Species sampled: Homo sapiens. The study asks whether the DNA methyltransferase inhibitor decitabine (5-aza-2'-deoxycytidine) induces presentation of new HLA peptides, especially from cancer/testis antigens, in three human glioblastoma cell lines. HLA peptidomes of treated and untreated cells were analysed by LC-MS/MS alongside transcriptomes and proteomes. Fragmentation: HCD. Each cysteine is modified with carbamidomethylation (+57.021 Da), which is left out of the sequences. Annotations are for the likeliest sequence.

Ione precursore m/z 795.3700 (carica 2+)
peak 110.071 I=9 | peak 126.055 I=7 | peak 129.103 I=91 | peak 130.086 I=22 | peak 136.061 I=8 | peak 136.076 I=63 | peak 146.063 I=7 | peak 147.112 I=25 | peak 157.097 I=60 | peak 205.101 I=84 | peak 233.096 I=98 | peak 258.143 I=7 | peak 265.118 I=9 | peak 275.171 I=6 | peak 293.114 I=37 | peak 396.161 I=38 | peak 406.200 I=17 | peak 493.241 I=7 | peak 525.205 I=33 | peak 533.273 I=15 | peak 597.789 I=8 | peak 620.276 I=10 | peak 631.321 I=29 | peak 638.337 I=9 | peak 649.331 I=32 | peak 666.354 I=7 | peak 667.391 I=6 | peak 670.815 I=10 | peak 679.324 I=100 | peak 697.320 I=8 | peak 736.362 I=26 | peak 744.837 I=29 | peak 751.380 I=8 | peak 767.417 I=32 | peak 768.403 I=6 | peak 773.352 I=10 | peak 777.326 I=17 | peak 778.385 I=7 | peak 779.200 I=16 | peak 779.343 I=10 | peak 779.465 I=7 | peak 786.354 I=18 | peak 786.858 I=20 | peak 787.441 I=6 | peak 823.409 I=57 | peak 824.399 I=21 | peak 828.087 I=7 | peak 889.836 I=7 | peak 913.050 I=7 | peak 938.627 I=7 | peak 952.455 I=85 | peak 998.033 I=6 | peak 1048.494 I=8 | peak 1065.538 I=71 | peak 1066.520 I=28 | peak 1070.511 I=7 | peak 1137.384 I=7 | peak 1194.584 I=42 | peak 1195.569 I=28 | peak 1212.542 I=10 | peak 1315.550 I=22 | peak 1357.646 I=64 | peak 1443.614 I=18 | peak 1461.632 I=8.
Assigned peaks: y_1 (147.11) | y_2 (275.17) | y_4 (493.24) | y_7 (823.41) | y_8 (952.46) | y_9 (1065.54) | y_9 2+ (533.27) | y_10 (1194.58) | y_10 2+ (597.79) | y_11 (1357.65) | y_11 2+ (679.32) | y_12 2+ (744.84) | b_2 (233.10) | b_3 (396.16) | b_4 (525.21) | b_11 (1315.55) | b_12 (1443.61) | y_1-H2O (129.10) | y_1-NH3 (130.09) | y_2-NH3 (258.14) | y_9-NH3 (1048.49) | y_11-NH3 2+ (670.82) | b_5-H2O (620.28) | a_2 (205.10) | precursor-H2O 2+ (786.35) | precursor-NH3 2+ (786.86) | int(YE-CO) (265.12) | int(YE) (293.11) | int(YEL) (406.20) | immonium Y (136.08)
Proposed peptide: TMYELESSRSMQK
Reliability: almost certain, 99%
Molecular formula: C65H108N18O24S2; Monoisotopic mass: 1588.7225 Da; Precursor error: +1.8 ppm; Cleavages seen: 9 of 12; Order not shown by the fragments: S7-R9, S10-M11